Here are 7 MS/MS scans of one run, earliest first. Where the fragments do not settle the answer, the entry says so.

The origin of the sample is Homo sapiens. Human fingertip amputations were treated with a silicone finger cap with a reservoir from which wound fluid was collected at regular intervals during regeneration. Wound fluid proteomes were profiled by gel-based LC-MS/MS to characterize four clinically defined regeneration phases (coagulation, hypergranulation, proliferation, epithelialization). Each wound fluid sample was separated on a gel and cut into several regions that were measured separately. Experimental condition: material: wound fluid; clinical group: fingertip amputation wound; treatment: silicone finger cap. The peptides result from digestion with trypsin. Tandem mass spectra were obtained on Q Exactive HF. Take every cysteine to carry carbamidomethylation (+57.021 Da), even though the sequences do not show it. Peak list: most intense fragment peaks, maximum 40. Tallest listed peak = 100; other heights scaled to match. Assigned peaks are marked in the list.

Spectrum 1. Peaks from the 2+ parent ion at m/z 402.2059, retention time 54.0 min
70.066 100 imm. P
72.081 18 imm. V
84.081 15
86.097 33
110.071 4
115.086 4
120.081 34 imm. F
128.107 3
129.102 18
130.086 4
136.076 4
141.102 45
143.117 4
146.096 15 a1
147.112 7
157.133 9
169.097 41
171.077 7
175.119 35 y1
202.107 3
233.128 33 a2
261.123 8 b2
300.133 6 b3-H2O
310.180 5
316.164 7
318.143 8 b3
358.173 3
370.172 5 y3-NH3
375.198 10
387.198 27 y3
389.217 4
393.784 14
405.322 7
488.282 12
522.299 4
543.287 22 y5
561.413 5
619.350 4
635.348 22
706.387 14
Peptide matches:
- (+26.02)-FSGVPDR, 0.85
Matched intensity: 50%
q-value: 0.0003

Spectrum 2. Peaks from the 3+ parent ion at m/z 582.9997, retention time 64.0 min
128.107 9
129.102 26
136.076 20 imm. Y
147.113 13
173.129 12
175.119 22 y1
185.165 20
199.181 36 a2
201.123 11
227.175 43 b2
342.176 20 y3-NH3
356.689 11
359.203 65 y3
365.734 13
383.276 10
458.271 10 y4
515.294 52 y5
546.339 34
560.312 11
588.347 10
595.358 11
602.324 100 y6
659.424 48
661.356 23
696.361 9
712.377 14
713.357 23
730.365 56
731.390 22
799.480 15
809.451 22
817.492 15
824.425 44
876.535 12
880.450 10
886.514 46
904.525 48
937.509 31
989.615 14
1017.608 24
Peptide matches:
- LLIKYAS(+27.99)QSISGVPSR, 0.45
- LLIK(+27.99)YASQSISGVPSR, 0.25
- (+27.99)-LLIKYASQSISGVPSR, 0.10
Localization is not certain.

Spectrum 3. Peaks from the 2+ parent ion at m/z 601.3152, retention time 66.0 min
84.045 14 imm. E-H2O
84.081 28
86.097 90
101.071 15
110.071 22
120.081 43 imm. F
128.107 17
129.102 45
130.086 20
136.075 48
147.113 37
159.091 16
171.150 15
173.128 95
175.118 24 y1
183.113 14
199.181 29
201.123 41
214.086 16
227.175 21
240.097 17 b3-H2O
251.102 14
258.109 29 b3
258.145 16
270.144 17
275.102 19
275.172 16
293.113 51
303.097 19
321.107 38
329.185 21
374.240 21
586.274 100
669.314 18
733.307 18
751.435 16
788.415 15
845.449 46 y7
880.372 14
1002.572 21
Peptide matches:
- (+26.02)-SSGVPPEVFTR, 0.35

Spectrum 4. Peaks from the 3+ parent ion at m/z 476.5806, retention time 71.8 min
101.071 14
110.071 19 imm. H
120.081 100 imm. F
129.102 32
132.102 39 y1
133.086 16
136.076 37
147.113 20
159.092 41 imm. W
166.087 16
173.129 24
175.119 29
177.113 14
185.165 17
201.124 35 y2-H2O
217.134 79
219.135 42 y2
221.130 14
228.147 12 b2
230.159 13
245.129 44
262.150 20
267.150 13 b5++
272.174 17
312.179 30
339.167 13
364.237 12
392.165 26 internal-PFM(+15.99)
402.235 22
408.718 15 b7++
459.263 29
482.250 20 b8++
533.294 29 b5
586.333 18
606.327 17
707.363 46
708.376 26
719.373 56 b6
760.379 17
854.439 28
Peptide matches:
- ARPHAWPFM(+15.99)VSL, 0.99
Matched intensity: 40%
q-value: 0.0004
From protein: Neutrophil elastase (ELANE, P08246)

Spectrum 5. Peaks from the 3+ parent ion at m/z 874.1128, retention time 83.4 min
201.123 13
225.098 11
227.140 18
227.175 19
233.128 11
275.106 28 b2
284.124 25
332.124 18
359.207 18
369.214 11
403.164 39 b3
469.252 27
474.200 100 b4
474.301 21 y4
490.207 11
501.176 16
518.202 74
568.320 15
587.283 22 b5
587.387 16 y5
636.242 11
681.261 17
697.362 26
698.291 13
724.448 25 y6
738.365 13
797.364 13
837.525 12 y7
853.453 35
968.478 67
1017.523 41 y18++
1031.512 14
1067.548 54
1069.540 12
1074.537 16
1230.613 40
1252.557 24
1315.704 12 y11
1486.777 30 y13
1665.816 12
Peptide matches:
- (+26.02)-TM(+15.99)QALPYSTVGNSNNYLHLSVLR, 0.40

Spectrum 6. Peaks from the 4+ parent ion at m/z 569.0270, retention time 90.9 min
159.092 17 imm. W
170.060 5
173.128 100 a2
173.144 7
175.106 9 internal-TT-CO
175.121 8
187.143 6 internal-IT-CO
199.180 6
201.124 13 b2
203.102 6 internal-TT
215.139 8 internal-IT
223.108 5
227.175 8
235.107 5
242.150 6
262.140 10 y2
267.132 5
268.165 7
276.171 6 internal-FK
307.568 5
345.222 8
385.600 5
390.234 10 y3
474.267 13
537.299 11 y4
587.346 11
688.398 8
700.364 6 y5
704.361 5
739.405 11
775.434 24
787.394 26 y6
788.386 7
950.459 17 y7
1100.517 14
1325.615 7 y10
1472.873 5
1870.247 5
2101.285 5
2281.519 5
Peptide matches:
- SITTDDWKDFLYSYFKDK via the M+1 peak, 0.90
Matched intensity: 57%
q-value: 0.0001
From protein: Leukotriene A-4 hydrolase (LTA4H, P09960)

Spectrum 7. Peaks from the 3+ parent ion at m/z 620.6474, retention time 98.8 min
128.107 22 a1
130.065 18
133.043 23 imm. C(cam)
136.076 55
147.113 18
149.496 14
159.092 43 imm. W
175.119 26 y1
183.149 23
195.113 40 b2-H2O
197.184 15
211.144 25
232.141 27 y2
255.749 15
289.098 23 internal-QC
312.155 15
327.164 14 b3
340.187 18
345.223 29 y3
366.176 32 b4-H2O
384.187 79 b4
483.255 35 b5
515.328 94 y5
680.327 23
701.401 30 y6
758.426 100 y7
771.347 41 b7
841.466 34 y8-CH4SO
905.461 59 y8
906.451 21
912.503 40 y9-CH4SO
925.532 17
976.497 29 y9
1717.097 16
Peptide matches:
- (+42.01)-LGNGVQCLAM(+15.99)GWGLLGR, 0.85
Matched intensity: 74%
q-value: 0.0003
From protein: Neutrophil elastase (ELANE, P08246)